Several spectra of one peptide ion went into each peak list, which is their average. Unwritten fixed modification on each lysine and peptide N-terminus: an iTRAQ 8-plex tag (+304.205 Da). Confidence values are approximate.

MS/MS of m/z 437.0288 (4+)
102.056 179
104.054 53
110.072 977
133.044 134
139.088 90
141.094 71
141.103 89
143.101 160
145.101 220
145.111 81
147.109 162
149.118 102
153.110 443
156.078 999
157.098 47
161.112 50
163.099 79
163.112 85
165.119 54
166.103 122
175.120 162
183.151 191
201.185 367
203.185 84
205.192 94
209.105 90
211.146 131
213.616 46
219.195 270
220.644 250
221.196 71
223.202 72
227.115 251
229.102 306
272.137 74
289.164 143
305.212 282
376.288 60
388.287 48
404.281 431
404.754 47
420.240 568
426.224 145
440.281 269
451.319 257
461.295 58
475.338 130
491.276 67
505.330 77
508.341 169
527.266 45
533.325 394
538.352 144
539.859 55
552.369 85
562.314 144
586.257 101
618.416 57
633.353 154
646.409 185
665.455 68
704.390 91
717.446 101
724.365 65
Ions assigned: 451.319 -> y1 +K; 538.352 -> y2 +S; 404.281 -> b1 +V; 475.338 -> b3^2+ +LK; 539.859 -> b4^2+ +E; 376.288 -> a1; 102.056 -> E immonium; 305.212 -> tag ion
Proposed peptide: VLKEESK (90%)
Modifications: only the fixed ones
Theoretical neutral mass: 1744.0863 Da
Intensity explained: 14%
Cleavages seen: 5 of 6

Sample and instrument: Organism(s): Escherichia coli. Fragmentation technique: HCD.